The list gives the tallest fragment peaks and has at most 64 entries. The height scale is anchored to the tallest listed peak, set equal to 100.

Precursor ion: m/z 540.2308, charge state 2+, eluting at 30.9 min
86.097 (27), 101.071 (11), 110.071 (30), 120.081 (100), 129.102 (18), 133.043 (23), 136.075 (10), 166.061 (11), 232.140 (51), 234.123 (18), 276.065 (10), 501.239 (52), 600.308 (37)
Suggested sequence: FGC[Carbamidomethyl]DVGPDGR
ID confidence: 90%
Mods: carbamidomethylation on C3 | Chemical formula: C44H66N14O16S | Mass error: -2.9 ppm | Share of listed intensity explained: 69% | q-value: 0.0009 | Observed mass: 1078.447 Da | Specificity: one end was not made by the enzyme | Order not fixed by the main ion series: F1-D4, G6-D8, G9-R10
Peak labels:
120.081  imm. F
501.239  y5
232.140  y2
600.308  y6
133.043  imm. C(cam)
276.065  internal C[Carbamidomethyl]D

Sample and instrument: Sample organism: Bos taurus. Experimental condition: strain: TBL20 (BL20 infected with Theileria annulata Hissar); material: extracellular vesicles from culture supernatant; treatment: Theileria annulata infection; time: 12 hours conditioning; medium: RPMI with 20% EV-depleted fetal calf serum; extract: ultracentrifugation EV pellet, tryptic digest. The protease here was trypsin. The data come from Q Exactive.